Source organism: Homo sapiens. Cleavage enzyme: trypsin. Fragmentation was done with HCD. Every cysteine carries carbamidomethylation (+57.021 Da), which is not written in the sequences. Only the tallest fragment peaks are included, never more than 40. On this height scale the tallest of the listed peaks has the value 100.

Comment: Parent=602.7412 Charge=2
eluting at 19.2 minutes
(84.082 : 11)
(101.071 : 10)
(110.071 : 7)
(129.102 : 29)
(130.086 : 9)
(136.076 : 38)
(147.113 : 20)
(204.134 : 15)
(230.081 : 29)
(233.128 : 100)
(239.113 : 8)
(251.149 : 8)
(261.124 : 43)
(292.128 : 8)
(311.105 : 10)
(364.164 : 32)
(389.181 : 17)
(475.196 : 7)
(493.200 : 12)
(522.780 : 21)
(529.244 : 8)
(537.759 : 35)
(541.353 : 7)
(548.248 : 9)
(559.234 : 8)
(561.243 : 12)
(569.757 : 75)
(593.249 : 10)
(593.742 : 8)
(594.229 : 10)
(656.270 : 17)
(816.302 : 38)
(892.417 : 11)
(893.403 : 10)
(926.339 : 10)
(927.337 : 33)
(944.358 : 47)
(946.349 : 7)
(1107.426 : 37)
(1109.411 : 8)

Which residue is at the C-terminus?
Lysine, i.e. K.

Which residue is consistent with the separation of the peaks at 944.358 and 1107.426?
The two peaks differ by 163.068; this matches tyrosine (Y), residue mass 163.063.

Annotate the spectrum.
233.13	a2+
944.36	y7+
261.12	b2+
816.30	y6+
136.08	imm(Y)
1107.43	y8+
927.34	y7-NH3+
364.16	y3+
129.10	y1-H2O+
147.11	y1+
389.18	b3+
656.27	y5+
204.13	y2+
84.08	imm(K-NH3)
594.23	precursor-NH3++
101.07	imm(Q)
926.34	y7-H2O+
130.09	y1-NH3+
292.13	int YQ
593.74	precursor-H2O++
475.20	y4-H2O+

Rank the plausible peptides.
PYQCYECGK, 99%